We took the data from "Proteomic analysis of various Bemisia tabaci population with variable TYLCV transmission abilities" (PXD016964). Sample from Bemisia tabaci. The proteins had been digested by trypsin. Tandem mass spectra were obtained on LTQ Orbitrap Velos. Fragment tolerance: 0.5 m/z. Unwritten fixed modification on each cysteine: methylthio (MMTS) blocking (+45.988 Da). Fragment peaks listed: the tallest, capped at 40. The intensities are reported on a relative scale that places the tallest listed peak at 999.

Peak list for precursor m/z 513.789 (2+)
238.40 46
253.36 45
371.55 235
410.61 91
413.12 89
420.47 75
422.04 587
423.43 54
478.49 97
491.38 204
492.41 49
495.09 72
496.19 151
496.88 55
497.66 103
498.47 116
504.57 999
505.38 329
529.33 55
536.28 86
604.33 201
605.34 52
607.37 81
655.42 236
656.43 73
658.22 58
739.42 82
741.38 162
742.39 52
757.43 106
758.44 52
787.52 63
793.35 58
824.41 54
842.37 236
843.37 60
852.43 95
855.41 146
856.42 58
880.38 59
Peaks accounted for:
- 491.38: y4
- 604.33: y5
- 741.38: y6
- 842.37: y7
- 422.04: y7 2+
- 478.49: y8 2+
- 536.28: b5
- 607.37: b6
- 793.35: b7
- 880.38: b8
- 824.41: y7-H2O
- 852.43: a8
- 504.57: prec-H2O 2+
- 492.41: y4 iso1
- 605.34: y5 iso1
- 742.39: y6 iso1
- 843.37: y7 iso1
Plausible peptides: {"ALTHLAWSK": 0.99}
Formula: C48H75N13O12
Calculated monoisotopic mass: 1025.5658 Da
Protein: Ribosomal protein L20 (BEMITA_LOCUS8463, A0A9P0ACG7)
Position in protein: 115-123
Observed mass: 1025.563 Da